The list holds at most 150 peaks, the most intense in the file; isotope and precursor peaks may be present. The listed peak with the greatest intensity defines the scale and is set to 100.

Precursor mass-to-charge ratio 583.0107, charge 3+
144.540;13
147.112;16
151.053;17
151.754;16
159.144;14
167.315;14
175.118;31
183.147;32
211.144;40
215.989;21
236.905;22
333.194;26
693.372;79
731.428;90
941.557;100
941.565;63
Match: MPLHTIIPLLQELTK - 0.90
Elemental formula: C81H139N19O21S | Precursor error: -0.6 ppm | Share of listed intensity explained: 54% | Cleavages seen: 4 of 14 | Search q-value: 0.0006 | From protein: WD repeat-containing protein 43 (WDR43, Q15061) | Residues: 497-511 | Taxon: Homo sapiens | Neutral mass: 1746.010 Da | Residues the ladder does not order: M1-I6, P8-L9, L10-T14
Peak labels: {"731.428": "y6", "693.372": "b6", "941.565": "y8", "211.144": "PL internal", "183.147": "PL-CO internal", "147.112": "y1"}

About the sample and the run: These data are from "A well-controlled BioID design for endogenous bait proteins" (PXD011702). The sample was taken from Homo sapiens. The sample: strain: HCT116; material: cells; treatment: doxorubicin and biotin; dose: doxorubicin 1 µM; biotin 50 µM; time: 24 h; medium: McCoy's 5A with dialyzed FBS; extract: streptavidin enrichment of biotinylated proteins. Protease used: trypsin. For these measurements the instrument was Q Exactive. Processing: isotope clusters collapsed and converted to charge 1; other peaks left as measured.